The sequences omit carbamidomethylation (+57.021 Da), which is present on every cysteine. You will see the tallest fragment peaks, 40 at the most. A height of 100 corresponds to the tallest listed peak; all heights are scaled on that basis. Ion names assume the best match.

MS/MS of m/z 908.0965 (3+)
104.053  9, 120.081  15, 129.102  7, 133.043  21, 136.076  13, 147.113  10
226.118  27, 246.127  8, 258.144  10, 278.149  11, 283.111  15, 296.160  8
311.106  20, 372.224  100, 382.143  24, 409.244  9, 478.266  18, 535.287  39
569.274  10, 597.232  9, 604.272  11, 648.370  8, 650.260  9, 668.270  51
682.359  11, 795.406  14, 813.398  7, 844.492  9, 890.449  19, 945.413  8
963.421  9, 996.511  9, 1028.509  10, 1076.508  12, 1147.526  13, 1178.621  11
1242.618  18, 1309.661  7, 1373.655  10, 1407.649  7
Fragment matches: 147.11: y1; 372.22: y3; 535.29: y4; 648.37: y5; 795.41: y6; 1242.62: y10; 1373.66: y11; 311.11: b2; 382.14: b3; 597.23: b5; 668.27: b6; 963.42: b9; 1076.51: b10; 129.10: y1-H2O; 258.14: y2-NH3; 844.49: y7-CH4SO; 1178.62: y10-CH4SO; 1309.66: y11-CH4SO; 604.27: b6-CH4SO; 650.26: b6-H2O; 945.41: b9-H2O; 283.11: a2; 226.12: internal PQ; 278.15: internal PPT-H2O; 296.16: internal PPT; 409.24: internal PPTL; 569.27: internal PPTLC; 682.36: internal PPTLCL; 104.05: imm. M; 133.04: imm. C(cam); 136.08: imm. Y
Suggested sequence: M[+15.9949]YASQAPPTLCLMGNYLM[+15.9949]IYPQK [99%]
Modifications: oxidation on M1 and oxidation on M18; Chemical formula: C121H188N28O35S4; Calculated monoisotopic mass: 2721.2675 Da; Explained intensity: 83%; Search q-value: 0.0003; Species: Mus musculus; Observed mass: 2721.268 Da; Order not fixed by the main ion series: M1-Y2, S4-Q5, P7-T9, C11-L12, G14-L17, P21-Q22

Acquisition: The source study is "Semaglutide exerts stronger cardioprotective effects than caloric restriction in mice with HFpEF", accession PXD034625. Origin (species): Mus musculus. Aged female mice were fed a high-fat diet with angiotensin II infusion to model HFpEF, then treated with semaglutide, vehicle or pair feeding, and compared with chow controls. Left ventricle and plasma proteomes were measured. Peptides were produced with trypsin as the protease. Which fragmentation method? HCD.